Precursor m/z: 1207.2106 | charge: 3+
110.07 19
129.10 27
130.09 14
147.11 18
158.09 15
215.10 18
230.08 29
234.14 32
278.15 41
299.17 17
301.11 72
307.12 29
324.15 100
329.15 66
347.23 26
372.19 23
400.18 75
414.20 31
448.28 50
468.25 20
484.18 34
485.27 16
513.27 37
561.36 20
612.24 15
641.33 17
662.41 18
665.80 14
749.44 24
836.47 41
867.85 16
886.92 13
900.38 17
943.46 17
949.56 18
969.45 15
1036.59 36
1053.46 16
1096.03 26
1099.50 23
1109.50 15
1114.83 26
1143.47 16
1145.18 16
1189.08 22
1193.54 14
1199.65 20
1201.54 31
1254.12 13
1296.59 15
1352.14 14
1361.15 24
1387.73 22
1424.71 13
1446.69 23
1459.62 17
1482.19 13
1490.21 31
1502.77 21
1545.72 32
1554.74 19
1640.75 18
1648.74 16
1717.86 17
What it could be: {"WHC(+57.02)QC(+57.02)KQDFN(+0.98)ITDISLLEHRLEC(+57.02)GANDMK": "70%", "WHC(+57.02)QC(+57.02)KQ(+0.98)DFNITDISLLEHRLEC(+57.02)GANDMK": "15%", "another sequence or form": "15%"}
Source protein: Uromodulin (UMOD, P07911); Location: 313-341; Organism: Homo sapiens
Labelled peaks under the best match: {"110.07": "imm. H", "129.10": "y1-H2O", "130.09": "y1-NH3", "147.11": "y1", "278.15": "y2", "301.11": "AND internal", "324.15": "b2", "372.19": "KQD internal", "484.18": "b3", "612.24": "b4", "665.80": "y11++", "867.85": "b13++", "886.92": "y15++", "900.38": "b6", "943.46": "y16++", "1099.50": "y27+++", "1143.47": "b8", "1145.18": "y28+++", "1193.54": "y10", "1201.54": "precursor-NH3+++", "1296.59": "y22++", "1352.14": "y23-NH3++", "1424.71": "y24++", "1459.62": "y12", "1554.74": "y13-H2O", "1648.74": "y27++"}

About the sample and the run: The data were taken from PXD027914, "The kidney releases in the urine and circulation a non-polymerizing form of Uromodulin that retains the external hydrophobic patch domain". Sample source (organism): Homo sapiens. Recorded for this sample: material: urine; method: Orbitrap Exploris 480, FAIMS 3 compensation voltages, 180 min gradient. Enzymatic digestion was performed using trypsin. For these spectra the fragmentation method was HCD.